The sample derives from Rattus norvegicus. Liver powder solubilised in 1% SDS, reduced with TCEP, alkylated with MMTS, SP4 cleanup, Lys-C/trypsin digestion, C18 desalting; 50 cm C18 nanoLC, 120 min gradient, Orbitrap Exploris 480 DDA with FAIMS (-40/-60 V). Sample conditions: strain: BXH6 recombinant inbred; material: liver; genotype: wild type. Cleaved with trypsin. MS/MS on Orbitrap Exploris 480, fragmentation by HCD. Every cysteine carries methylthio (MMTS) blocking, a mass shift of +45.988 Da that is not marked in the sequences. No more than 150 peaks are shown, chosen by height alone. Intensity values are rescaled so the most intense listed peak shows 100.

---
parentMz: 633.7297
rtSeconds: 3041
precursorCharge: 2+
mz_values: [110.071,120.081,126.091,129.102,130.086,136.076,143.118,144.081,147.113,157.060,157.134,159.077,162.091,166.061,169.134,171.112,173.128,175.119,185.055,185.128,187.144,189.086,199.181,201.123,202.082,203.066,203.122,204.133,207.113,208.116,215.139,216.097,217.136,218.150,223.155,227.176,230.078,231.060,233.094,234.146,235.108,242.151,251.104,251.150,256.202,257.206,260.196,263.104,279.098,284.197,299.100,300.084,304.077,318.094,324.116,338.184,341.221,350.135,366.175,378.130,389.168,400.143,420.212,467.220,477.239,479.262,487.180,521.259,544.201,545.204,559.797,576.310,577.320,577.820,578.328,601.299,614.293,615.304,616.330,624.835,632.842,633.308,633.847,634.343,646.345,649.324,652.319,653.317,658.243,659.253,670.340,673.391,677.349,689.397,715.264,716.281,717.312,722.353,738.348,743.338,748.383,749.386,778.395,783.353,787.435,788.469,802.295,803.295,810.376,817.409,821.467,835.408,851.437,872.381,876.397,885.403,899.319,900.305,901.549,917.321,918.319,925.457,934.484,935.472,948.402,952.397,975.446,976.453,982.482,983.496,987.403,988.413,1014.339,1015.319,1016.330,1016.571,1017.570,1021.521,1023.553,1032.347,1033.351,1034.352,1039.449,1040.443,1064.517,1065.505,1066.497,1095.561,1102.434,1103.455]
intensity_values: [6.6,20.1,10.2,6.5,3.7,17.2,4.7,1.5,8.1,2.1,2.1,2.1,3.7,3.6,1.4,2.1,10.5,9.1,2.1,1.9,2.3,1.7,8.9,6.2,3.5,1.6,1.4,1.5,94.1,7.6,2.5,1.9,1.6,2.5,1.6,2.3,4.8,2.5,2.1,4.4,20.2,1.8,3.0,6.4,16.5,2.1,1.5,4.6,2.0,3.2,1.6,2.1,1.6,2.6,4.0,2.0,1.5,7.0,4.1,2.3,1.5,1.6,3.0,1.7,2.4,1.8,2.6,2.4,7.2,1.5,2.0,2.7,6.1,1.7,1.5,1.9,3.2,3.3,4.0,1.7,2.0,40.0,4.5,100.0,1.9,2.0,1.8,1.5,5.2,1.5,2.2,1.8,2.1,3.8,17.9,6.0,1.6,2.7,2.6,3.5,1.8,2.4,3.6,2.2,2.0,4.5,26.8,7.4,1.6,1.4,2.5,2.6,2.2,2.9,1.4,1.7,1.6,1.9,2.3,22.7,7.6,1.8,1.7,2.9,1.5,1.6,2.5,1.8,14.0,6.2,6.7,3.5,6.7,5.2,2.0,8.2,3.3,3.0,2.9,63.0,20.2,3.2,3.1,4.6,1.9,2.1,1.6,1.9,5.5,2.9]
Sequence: SFDDSGNGYCR (secure)
PTMs: only the fixed ones
Formula: C50H71N15O20S2
Calculated monoisotopic mass: 1265.4441 Da
Mass error: +0.6 ppm
Cleavages seen: 9 of 10
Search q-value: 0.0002
From protein: Fatty acid synthase (Fasn, P12785)
Residues: 214-224
Taxon: Rattus norvegicus
Observed mass: 1265.445 Da
Peak annotations:
imm(F)	120.081
imm(Y)	136.076
y1	175.119
int DS-18	185.055
int DS	203.066
a2	207.113
a2 13C	208.116
int DD	231.060
b2	235.108
int FD	263.104
int DDS-18	300.084
int DDS	318.094
y2	324.116
b3	350.135
int FDD	378.130
y3	487.180
y4	544.201
y4 13C	545.204
y5	658.243
y6	715.264
y7	802.295
y7 13C	803.295
y8-18	899.319
y8-17	900.305
y8	917.321
y8 13C	918.319
y9-18	1014.339
y9-17	1015.319
y9-17 13C	1016.330
y9	1032.347
y9 13C	1033.351
y9 13C2	1034.352